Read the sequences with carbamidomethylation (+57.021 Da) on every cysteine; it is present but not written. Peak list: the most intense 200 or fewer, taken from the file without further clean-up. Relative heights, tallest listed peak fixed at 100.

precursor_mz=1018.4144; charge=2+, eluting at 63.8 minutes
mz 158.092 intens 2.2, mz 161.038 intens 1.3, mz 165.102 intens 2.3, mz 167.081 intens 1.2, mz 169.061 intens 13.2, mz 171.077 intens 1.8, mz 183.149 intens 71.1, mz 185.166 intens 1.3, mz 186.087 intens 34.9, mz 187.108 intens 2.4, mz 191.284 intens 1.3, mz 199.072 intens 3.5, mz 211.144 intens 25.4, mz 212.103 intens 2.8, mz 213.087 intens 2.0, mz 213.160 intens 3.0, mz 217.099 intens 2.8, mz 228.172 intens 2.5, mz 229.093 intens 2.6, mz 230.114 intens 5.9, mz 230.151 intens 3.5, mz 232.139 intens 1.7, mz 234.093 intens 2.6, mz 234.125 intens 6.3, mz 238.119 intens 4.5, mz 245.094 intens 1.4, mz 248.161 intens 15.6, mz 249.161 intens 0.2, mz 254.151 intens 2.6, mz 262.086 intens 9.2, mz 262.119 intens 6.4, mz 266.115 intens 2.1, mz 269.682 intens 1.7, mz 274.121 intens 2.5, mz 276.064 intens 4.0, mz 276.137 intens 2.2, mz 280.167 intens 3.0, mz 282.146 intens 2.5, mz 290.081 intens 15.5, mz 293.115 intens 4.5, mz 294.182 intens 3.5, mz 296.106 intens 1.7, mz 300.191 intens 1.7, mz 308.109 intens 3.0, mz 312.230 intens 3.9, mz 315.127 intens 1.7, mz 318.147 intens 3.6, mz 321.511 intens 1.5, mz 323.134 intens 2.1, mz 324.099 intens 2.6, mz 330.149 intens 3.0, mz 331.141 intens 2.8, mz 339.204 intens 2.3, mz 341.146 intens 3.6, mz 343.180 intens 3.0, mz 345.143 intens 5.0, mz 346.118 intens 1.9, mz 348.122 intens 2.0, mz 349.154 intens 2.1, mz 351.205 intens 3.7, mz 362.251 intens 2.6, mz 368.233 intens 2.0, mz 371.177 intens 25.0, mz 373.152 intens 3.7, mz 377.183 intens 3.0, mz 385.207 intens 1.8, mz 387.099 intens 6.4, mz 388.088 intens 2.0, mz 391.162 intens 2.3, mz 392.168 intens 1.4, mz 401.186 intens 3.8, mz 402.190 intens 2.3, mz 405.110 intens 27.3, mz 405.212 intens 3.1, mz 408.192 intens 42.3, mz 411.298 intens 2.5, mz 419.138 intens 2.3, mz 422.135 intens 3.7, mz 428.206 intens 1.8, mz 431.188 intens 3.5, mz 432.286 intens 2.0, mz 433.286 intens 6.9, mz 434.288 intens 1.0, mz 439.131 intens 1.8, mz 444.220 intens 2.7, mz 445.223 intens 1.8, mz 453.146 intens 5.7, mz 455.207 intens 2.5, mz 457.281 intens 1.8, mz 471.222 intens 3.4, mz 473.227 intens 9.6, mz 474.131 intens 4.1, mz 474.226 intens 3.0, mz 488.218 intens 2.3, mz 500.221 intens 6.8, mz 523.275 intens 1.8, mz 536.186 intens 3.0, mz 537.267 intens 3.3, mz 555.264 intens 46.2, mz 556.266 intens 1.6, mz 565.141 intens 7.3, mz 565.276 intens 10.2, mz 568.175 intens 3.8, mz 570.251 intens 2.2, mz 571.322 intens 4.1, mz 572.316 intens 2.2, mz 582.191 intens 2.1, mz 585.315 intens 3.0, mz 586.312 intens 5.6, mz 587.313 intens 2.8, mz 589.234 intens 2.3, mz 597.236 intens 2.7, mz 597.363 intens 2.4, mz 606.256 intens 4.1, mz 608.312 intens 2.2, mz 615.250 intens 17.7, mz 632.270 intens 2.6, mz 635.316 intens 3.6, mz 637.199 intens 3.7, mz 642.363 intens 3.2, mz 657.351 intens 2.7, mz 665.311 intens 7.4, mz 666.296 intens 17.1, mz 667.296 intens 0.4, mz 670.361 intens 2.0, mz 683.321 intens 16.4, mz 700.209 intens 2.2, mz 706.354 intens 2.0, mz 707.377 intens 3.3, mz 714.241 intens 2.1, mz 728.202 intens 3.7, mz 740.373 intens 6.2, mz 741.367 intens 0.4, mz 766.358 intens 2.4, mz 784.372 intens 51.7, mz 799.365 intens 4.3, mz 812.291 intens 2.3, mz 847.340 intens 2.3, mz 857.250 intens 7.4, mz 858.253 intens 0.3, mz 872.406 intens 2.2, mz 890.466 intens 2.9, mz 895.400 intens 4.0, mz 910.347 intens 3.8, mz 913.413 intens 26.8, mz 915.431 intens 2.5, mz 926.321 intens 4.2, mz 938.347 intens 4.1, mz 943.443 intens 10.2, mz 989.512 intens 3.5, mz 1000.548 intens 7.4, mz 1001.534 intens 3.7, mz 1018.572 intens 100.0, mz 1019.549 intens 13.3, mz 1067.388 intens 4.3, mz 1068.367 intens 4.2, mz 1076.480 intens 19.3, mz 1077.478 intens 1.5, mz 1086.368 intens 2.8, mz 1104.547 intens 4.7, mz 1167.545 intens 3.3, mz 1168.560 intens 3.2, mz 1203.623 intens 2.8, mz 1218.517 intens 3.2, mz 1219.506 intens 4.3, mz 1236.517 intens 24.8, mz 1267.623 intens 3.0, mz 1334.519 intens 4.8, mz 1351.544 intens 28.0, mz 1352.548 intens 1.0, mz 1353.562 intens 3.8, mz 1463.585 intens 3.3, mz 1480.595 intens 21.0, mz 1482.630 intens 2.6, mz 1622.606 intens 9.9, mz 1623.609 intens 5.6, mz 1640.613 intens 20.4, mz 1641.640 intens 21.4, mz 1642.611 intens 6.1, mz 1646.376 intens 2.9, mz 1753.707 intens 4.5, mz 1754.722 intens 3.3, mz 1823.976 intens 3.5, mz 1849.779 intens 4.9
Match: GQPICEDCYETQFCTK - very strong
Theoretical neutral mass: 2034.8121 Da | Mass error: +1.0 ppm | From protein: LIM zinc-binding domain-containing protein (g.4697, A0A1B6GWD4) | Order not shown by the fragments: G1-Q2, T15-K16
Peak identities:
y2	248.161
y3	408.192
y4	555.264
y5	683.321
y6	784.372
y7	913.413
y8	1076.480
y9	1236.517
y10	1351.544
y11	1480.595
y12	1640.613
y13	1753.707
b2	186.087
y2-H2O	230.151
y3-NH3	391.162
y5-H2O	665.311
y5-NH3	666.296
y6-H2O	766.358
y7-H2O	895.400
y9-H2O	1218.517
y9-NH3	1219.506
y10-NH3	1334.519
y12-H2O	1622.606
y12-NH3^2	812.291
b2-NH3	169.061
b3-NH3	266.115
b12-H2O	1463.585
a2	158.092
int. PI-CO	183.149
int. PI	211.144
int. TQ-H2O	212.103
int. TQ	230.114
int. CT-CO	234.093
int. CT	262.086
int. DC	276.064
int. QF	276.137
int. CE	290.081
int. YE	293.115
int. FC	308.109
int. QPI	339.204
int. PIC	371.177
int. TQF	377.183
int. CED-H2O	387.099
int. CED	405.110
int. DCY	439.131
int. CYE	453.146
int. PICE	500.221
int. CEDC	565.141
int. EDCY	568.175
int. PICED	615.250
y4+i	556.266
y5-NH3+i	667.296
y8+i	1077.478
y10+i	1352.548
y12-H2O+i	1623.609
y13+i	1754.722

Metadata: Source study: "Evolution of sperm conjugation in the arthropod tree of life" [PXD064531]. Enzymatic digestion was performed using trypsin. What were the spectra measured on? Orbitrap Fusion Lumos.